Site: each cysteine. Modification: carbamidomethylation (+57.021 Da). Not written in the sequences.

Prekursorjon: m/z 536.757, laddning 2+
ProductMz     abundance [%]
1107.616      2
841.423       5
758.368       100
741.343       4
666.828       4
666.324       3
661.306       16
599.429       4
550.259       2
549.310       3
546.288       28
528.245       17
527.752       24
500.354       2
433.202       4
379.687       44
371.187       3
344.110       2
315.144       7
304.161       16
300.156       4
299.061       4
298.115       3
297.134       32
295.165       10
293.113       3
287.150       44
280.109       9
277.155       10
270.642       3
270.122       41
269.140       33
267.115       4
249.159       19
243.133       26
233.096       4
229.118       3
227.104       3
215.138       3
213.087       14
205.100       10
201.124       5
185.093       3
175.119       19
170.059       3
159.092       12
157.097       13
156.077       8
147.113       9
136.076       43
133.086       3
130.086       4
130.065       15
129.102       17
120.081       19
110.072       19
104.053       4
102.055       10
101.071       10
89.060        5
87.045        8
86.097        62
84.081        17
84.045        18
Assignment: QWPDLEER
Match confidence: 0.99
Calculated mass: 1071.4985 Da
Matched intensity: 58%
Backbone bonds with an ion: 6 of 7
Protein match: WD repeat- and FYVE domain-containing protein 4 (WDFY4, Q6ZS81)
Neutral mass: 1071.499 Da
Residues whose order the peaks leave open: Q1-W2
Assignments: 175.119 = y1, 304.161 = y2, 433.202 = y3, 546.288 = y4, 661.306 = y5, 758.368 = y6, 379.687 = y6(2+), 315.144 = b2, 741.343 = y6-17, 297.134 = b2-18, 298.115 = b2-17, 101.071 = a1, 287.150 = a2, 527.752 = precursor-18(2+), 528.245 = precursor-17(2+), 185.093 = PD-28 internal, 201.124 = DL-28 internal, 213.087 = PD internal, 215.138 = LE-28 internal, 229.118 = DL internal, 243.133 = LE internal, 84.045 = imm. E-18, 86.097 = imm. L/I, 102.055 = imm. E, 159.092 = imm. W

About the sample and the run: Source species: Homo sapiens. The digesting enzyme was trypsin. Fragmentation: HCD.